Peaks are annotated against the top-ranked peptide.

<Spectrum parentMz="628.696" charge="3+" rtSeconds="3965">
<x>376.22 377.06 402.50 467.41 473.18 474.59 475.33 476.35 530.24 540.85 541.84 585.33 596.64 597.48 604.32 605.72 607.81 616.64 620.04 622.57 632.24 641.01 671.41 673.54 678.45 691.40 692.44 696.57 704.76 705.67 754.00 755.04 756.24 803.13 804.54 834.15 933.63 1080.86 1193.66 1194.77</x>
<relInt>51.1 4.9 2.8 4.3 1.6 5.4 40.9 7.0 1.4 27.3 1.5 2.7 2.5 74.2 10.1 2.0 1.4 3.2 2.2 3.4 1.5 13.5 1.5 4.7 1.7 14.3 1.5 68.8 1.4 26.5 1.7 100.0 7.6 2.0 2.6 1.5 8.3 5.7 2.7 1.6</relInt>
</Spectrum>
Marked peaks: y(1) (376.22), y(1) 13C (377.06), y(2) (475.33), b(7)++ (540.85), b(8)++ (597.48), y(3) (604.32), b(9)++ (641.01), b(4) (671.41), y(4)-H2O (673.54), y(4) (691.40), y(4) 13C (692.44), b(10)-H2O++ (696.57), b(10)++ (705.67), b(11)++ (755.04), y(5) (804.54), b(6) or y(6)-H2O (933.63), b(8) (1193.66), b(8) 13C (1194.77)
Possible identities:
- [+229.1629]-LVQTMMFLSEVK[+229.1629] (0.99)
Chemical formula: C80[13C]8H148N16[15N]2O22S2; Matched intensity: 88%; Organism: Homo sapiens; Order not fixed by the main ion series: L1-T4, M5-F7

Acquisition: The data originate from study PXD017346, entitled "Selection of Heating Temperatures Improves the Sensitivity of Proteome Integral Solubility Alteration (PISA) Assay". The analysed material came from Homo sapiens. Experimental condition: material: cell line lysate. Protein digestion was performed with trypsin. Fragmentation was carried out by CID, with Orbitrap Fusion as the instrument. The fragment scans are low resolution (about ±0.5 m/z).